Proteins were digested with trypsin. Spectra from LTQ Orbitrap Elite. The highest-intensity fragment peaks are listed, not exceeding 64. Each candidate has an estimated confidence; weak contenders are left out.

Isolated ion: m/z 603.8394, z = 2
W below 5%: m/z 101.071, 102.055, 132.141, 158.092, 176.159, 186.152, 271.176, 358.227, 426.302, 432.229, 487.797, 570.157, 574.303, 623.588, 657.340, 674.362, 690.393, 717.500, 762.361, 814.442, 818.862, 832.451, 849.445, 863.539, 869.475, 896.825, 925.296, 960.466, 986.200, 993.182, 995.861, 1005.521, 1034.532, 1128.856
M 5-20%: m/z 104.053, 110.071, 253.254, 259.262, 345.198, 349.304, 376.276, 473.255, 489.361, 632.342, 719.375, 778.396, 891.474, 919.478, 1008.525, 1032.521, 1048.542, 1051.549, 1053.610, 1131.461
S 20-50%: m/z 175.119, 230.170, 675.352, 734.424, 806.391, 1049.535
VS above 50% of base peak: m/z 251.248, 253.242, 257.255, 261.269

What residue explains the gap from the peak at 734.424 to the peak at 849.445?
The peaks are 115.021 apart, matching aspartate (D) with residue mass 115.027.

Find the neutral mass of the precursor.
The neutral mass is 1205.664 Da, from (m/z − 1.00728) × 2.

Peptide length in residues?
It has 8 residues.

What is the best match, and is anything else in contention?
1. (+229.16)-QDTTMLIR: 99%

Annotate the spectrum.
175.119: y1
734.424: y6
849.445: y7
358.227: b1
473.255: b2
574.303: b3
675.352: b4
806.391: b5
919.478: b6
158.092: y1-NH3
271.176: y2-NH3
657.340: b4-H2O
778.396: a5
101.071: Q immonium
104.053: M immonium
230.170: intact tag

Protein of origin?
SH2 domain-containing protein (MGAL_10B042320, A0A8B6F025), residues 696 to 703.

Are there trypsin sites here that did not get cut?
None were missed.

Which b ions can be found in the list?
b1, b2, b3, b4, b5 and b6.